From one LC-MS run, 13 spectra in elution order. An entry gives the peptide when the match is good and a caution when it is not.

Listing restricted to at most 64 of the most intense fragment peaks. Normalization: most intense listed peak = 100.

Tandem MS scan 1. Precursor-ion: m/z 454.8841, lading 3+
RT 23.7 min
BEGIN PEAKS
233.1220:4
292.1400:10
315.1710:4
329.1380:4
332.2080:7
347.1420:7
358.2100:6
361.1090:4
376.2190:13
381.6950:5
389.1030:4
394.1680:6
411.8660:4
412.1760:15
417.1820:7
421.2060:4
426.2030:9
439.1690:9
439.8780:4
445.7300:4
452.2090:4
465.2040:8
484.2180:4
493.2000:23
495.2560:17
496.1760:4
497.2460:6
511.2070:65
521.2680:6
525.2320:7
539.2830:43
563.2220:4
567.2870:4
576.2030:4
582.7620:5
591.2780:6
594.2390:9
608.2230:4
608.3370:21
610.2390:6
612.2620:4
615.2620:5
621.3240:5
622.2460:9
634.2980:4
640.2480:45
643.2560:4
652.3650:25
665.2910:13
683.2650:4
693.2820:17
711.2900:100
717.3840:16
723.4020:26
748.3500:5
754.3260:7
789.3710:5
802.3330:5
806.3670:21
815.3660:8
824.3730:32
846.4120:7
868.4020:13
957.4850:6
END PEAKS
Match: unassigned
Observed mass: 1361.630 Da

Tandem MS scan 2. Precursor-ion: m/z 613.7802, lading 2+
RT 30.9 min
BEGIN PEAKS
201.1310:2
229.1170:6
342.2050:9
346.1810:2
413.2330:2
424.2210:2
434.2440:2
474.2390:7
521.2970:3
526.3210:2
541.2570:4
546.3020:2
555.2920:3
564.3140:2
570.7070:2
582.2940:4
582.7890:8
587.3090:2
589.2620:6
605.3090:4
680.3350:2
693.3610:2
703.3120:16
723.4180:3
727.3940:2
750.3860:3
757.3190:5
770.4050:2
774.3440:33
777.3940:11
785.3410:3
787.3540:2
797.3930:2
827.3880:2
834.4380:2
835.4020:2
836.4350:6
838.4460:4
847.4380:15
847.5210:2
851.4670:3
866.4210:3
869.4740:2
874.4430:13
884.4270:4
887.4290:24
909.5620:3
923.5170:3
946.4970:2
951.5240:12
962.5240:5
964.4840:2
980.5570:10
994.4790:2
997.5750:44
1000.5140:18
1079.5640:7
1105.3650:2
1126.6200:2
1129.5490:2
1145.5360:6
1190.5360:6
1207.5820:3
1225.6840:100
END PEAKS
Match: NNNSNQNFFK
Probability: 70%
Observed mass: 1225.546 Da
Labelled peaks: y3-NH3 424.2210 | y4 555.2920 | y6 797.3930 | y7-H2O 866.4210 | y7 884.4270

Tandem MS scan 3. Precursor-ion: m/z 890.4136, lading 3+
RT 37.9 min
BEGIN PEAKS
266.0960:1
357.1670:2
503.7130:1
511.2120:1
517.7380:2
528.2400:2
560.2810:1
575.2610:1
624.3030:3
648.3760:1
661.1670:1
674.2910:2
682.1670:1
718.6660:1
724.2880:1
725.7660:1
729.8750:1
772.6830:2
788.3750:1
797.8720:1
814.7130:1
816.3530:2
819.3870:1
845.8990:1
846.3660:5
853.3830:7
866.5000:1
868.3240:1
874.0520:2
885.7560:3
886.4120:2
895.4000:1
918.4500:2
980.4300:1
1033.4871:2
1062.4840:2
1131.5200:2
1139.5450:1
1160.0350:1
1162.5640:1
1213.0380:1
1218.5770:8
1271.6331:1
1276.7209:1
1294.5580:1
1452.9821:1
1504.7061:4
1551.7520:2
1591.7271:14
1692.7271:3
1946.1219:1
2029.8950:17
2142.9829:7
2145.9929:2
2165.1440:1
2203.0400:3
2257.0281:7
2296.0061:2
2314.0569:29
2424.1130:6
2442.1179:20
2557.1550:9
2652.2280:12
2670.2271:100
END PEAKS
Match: unassigned
Observed mass: 2668.219 Da

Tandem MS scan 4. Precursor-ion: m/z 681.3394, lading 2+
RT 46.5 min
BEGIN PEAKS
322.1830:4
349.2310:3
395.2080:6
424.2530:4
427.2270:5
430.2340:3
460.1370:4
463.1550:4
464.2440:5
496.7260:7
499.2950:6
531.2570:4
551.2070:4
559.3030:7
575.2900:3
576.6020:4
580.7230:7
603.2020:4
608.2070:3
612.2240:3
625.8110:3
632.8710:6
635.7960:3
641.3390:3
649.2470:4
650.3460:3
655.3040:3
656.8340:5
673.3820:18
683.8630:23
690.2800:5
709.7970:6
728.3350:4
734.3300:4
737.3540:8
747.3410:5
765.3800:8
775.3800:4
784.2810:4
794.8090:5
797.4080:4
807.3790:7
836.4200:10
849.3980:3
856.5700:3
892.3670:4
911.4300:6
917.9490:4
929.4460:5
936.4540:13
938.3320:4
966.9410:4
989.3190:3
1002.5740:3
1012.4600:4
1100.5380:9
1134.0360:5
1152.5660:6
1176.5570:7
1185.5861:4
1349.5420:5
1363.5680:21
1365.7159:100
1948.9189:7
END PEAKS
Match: none found
Observed mass: 1360.664 Da

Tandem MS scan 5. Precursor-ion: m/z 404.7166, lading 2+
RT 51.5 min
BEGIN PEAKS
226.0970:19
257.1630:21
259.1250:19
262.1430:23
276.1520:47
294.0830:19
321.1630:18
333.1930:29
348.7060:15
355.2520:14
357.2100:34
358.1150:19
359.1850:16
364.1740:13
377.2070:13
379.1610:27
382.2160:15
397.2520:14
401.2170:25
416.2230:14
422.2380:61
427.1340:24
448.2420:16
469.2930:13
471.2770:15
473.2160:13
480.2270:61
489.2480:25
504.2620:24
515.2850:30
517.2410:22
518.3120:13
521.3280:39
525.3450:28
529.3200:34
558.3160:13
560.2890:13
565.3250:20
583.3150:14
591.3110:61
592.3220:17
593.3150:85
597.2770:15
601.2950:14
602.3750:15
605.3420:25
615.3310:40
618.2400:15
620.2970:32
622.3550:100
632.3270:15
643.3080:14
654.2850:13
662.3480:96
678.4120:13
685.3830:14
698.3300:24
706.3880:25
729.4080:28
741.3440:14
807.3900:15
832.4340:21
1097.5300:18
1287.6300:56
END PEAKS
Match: no reliable match
Observed mass: 807.419 Da

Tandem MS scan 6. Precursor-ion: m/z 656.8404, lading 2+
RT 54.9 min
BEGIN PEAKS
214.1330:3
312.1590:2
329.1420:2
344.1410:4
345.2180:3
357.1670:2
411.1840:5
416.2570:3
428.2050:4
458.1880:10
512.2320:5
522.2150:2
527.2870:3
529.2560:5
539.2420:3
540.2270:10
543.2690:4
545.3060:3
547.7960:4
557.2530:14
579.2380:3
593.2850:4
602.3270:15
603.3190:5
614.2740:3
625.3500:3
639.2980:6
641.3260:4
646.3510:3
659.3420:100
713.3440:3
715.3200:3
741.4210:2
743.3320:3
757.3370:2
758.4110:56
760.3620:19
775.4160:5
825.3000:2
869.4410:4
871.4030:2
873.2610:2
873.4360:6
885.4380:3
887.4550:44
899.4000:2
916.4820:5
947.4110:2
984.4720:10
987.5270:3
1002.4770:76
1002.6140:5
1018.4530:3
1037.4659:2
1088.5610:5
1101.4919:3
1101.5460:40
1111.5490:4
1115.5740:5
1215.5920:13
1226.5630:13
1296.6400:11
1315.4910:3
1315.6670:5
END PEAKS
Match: no confident match
Observed mass: 1311.666 Da
Part of the spectrum fits: VNVDEVGGEALGR (2+, m/z 657.84): y5 545.3060 | b5 557.2530 | y6 602.3270 | b7 713.3440 | y8 758.4110 | y9 887.4550 | y11 1101.5460 | y12 1215.5920

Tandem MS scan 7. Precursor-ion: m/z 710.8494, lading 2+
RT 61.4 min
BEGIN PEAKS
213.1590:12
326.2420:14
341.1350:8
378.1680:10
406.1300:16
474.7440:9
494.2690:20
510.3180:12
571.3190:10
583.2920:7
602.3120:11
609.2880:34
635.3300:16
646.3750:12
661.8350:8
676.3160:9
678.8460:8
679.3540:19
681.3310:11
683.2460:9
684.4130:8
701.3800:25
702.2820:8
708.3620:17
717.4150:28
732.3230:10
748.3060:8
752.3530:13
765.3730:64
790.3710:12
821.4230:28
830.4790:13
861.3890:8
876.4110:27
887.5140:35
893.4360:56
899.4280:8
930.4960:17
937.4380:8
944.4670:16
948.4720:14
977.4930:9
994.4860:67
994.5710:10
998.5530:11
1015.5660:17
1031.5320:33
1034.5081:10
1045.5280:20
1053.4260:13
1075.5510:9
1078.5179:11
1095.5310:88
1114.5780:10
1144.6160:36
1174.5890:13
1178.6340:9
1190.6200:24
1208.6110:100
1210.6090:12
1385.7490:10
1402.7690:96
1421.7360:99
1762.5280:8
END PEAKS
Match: M(ox)EEQGLADASLLK
Probability: 85%
Chemical formula: C59H101N15O23S
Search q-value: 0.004
From protein: Ataxin-10 (ATXN10, Q9UBB4)
Observed mass: 1419.684 Da
Labelled peaks: b3 406.1300 | y6 646.3750 | y7 717.4150 | y9 887.5140 | y10-NH3 998.5530 | y10 1015.5660 | y11 1144.6160

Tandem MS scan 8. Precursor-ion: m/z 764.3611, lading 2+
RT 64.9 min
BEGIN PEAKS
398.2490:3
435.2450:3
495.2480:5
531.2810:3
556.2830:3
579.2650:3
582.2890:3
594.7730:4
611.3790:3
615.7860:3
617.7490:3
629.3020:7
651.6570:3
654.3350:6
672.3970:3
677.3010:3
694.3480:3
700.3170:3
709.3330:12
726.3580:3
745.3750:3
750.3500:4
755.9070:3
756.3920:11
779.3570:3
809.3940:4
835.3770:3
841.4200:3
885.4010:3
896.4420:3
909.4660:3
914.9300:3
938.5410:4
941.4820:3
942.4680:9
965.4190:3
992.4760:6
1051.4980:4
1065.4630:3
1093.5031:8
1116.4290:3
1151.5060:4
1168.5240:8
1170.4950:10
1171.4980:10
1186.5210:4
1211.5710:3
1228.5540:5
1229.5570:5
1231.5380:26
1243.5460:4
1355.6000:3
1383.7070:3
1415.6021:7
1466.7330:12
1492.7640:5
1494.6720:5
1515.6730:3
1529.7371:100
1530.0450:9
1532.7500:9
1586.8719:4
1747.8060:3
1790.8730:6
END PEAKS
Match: no confident match
Observed mass: 1526.708 Da

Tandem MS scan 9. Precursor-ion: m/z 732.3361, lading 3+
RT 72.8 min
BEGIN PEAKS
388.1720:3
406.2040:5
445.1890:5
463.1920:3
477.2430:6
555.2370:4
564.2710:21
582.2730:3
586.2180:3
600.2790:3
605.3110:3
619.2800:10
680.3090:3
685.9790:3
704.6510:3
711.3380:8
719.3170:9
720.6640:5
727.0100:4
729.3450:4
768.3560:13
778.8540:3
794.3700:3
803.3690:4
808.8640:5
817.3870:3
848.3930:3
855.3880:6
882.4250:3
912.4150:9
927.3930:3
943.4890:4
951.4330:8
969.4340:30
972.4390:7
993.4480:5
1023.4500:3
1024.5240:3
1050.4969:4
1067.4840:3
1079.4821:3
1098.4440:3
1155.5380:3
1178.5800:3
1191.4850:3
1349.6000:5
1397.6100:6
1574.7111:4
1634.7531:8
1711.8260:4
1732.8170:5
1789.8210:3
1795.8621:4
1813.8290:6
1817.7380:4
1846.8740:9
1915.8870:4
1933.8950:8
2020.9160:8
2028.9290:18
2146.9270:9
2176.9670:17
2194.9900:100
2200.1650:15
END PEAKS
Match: no peptide assigned
Observed mass: 2193.986 Da

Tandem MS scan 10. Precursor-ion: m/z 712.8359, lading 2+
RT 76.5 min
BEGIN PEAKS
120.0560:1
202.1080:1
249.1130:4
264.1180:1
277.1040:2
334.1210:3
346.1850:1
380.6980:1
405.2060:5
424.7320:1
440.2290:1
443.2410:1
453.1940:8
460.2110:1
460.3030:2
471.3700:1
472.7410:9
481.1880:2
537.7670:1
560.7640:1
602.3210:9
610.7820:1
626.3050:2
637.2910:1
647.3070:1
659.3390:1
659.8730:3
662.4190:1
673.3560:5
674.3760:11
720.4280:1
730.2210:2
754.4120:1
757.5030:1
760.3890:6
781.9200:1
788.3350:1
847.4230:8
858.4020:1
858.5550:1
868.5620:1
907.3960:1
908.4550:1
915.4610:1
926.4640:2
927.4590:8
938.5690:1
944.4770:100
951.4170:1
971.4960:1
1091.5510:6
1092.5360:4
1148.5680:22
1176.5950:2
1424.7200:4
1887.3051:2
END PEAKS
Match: none found
Observed mass: 1423.657 Da

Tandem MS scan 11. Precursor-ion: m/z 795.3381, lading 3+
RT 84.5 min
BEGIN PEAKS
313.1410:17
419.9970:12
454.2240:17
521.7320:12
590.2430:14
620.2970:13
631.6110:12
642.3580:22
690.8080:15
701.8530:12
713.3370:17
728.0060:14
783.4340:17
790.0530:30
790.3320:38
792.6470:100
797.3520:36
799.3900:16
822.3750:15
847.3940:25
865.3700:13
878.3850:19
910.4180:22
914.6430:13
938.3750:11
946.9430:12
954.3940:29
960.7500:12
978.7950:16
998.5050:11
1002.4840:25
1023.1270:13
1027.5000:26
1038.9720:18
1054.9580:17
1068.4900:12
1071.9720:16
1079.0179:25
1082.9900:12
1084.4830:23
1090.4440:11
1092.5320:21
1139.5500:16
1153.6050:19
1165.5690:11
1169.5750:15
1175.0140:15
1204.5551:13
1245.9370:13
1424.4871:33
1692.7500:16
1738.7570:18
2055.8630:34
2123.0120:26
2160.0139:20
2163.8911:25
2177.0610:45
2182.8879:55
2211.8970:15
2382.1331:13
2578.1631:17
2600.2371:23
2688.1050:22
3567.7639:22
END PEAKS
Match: no confident match
Observed mass: 2382.992 Da

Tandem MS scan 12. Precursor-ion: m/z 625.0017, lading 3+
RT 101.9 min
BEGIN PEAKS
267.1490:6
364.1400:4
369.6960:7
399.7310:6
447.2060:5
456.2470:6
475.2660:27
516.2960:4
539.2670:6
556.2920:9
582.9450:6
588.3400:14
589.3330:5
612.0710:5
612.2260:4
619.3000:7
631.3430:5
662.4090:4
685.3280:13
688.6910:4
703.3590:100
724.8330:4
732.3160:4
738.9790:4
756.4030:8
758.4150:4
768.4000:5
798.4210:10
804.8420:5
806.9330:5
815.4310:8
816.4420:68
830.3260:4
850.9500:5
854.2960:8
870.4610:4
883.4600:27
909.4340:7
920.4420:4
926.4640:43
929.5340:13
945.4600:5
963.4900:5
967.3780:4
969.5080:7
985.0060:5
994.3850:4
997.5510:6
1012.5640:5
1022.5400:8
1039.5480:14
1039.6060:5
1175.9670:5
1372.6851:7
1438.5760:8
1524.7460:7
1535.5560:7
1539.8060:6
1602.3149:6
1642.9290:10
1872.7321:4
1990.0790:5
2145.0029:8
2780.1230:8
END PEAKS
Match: M(ox)LISAVSPEIRNRDQK
Probability: 30%
Observed mass: 1871.983 Da
Labelled peaks: b6 631.3430 | y6-H2O 798.4210 | y14²⁺ 806.9330 | b8 815.4310 | y6 816.4420 | b9-H2O 926.4640 | y7 929.5340 | b10-H2O 1039.5480

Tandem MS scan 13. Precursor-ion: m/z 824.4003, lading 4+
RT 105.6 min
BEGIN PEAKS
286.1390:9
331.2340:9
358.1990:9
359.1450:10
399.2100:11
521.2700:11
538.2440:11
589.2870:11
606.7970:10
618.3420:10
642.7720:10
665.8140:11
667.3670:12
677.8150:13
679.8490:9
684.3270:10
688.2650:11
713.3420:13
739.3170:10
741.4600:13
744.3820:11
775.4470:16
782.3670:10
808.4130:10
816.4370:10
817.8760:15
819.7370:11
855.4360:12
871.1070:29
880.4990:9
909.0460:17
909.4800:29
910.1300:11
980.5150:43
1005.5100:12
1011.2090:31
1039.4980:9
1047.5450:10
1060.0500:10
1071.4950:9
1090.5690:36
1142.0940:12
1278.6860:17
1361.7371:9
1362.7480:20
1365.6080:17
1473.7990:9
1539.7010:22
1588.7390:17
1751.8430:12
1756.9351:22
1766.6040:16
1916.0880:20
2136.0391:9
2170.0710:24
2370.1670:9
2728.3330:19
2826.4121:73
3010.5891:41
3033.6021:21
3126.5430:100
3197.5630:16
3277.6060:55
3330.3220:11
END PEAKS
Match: unassigned
Observed mass: 3293.572 Da

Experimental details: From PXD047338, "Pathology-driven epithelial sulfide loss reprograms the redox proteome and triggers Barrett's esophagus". In terms of species, the sample is from Homo sapiens. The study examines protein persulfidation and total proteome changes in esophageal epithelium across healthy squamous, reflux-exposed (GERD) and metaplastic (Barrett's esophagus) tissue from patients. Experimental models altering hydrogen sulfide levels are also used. Recorded for this sample: material: esophageal biopsy. The digesting enzyme was trypsin. Instrument for these spectra: timsTOF Pro 2.